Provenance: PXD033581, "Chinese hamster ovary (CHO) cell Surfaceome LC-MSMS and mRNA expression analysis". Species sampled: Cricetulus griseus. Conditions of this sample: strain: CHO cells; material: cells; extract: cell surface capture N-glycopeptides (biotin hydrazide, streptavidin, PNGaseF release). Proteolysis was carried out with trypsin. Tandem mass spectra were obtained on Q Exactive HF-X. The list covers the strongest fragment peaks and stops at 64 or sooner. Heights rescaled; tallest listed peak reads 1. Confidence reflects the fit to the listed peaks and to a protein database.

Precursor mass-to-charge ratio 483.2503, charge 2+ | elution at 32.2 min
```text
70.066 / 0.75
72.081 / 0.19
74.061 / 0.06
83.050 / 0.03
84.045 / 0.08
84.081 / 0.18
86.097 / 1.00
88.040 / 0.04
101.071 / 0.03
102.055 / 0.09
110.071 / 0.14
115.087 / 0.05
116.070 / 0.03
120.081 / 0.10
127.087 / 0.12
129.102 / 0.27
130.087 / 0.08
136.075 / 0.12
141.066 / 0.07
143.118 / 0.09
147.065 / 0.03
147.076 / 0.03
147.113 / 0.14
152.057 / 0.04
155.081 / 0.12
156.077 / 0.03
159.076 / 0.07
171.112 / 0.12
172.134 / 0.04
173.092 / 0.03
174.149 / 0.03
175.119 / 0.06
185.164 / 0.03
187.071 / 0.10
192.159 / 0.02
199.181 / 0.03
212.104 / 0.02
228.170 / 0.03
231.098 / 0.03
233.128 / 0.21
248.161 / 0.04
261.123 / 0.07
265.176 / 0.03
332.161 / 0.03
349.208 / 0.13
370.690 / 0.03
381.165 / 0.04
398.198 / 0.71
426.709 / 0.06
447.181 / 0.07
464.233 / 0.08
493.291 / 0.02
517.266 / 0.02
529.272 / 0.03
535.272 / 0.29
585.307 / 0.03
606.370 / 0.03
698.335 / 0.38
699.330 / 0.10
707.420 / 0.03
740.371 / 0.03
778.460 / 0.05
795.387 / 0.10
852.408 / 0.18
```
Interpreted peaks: 147.11 -> y1 | 248.16 -> y2 | 349.21 -> y3 | 464.23 -> y4 | 535.27 -> y5 | 698.34 -> y6 | 795.39 -> y7 | 398.20 -> y7 2+ | 852.41 -> y8 | 426.71 -> y8 2+ | 171.11 -> b2 | 129.10 -> y1-H2O | 130.09 -> y1-NH3 | 517.27 -> y5-H2O | 143.12 -> a2 | 127.09 -> internal GP-CO | 155.08 -> internal GP | 159.08 -> internal AN(+0.98)-CO | 187.07 -> internal AN(+0.98) | 233.13 -> internal PY-CO | 261.12 -> internal PY | 332.16 -> internal PYA | 70.07 -> Imm-P | 74.06 -> Imm-T | 84.08 -> Imm-K-NH3 | 86.10 -> Imm-L/I | 136.08 -> Imm-Y
Match: LGPYAN(+0.98)TTK [very strong, 99%]
Modified residues: deamidation on N6; Error: -0.5 ppm; Bonds covered: 8 of 8; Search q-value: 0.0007; Order not fixed by the main ion series: none